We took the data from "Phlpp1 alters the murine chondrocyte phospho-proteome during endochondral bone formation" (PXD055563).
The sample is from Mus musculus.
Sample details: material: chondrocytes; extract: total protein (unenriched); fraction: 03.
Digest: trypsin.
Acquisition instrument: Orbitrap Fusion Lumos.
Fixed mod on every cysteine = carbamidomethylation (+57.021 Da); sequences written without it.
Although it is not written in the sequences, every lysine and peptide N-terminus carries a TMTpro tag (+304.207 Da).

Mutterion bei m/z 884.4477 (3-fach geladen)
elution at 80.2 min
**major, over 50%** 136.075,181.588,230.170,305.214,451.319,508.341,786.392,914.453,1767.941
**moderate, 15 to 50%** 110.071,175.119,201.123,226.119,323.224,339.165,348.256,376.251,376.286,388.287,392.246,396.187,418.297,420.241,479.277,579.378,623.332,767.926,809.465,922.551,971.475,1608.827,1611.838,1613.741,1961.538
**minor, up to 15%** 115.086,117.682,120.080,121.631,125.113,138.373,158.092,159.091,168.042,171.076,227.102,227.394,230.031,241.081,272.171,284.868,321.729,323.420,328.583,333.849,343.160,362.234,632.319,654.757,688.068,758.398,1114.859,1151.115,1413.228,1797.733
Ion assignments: 451.319 = y1, 305.214 = intact tag, 508.341 = y2, 136.075 = Y immonium, 914.453 = b6, 786.392 = b5, 579.378 = y3, 809.465 = y5, 623.332 = b4, 392.246 = b1, 971.475 = b7, 922.551 = y6, 479.277 = b2, 343.160 = internal DLN, 758.398 = a5
Sequence: SSSGYQGETDLNDAITEAGK
Confidence: secure
Modifications: only the fixed ones
Elemental formula: C99[13C]14H181N25[15N]4O43
Backbone bonds with an ion: 11 of 19
Measured neutral mass: 2650.321 Da
Termini: one end was not made by the enzyme
Order not shown by the fragments: S3-G4, E8-A14, T16-E17